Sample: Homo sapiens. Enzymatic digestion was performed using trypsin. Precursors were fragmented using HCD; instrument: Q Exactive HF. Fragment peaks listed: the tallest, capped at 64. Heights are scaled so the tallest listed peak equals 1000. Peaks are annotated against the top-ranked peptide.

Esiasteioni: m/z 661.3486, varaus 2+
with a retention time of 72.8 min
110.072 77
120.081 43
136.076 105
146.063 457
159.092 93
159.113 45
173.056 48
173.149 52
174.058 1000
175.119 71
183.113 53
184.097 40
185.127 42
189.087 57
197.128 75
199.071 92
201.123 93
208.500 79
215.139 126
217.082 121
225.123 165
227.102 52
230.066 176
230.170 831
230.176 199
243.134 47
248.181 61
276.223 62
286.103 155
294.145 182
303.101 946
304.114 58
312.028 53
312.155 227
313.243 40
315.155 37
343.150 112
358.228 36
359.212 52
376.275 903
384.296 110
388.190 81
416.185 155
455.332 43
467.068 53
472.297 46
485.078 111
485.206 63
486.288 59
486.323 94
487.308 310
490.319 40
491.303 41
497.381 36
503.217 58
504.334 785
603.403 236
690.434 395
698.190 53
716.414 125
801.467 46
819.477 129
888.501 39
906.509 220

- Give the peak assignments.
  y1 = 376.28 | y2 = 504.33 | y3 = 603.40 | y4 = 690.43 | y5 = 819.48 | y6 = 906.51 | b1 = 174.06 | b2 = 303.10 | b3 = 416.19 | b4 = 503.22 | y2-H2O = 486.32 | y2-NH3 = 487.31 | y5-H2O = 801.47 | y6-H2O = 888.50 | b4-H2O = 485.21 | a1 = 146.06 | a3 = 388.19 | int LS-H2O = 183.11 | int SE-CO = 189.09 | int SE-H2O = 199.07 | int LS = 201.12 | int EL-CO = 215.14 | int SE = 217.08 | int EL-H2O = 225.12 | int EL = 243.13 | int SES-H2O = 286.10 | int SES = 304.11 | whole tag = 230.17

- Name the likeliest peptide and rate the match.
  1. (+42.01)-MELSESVQK(+229.16) | 99%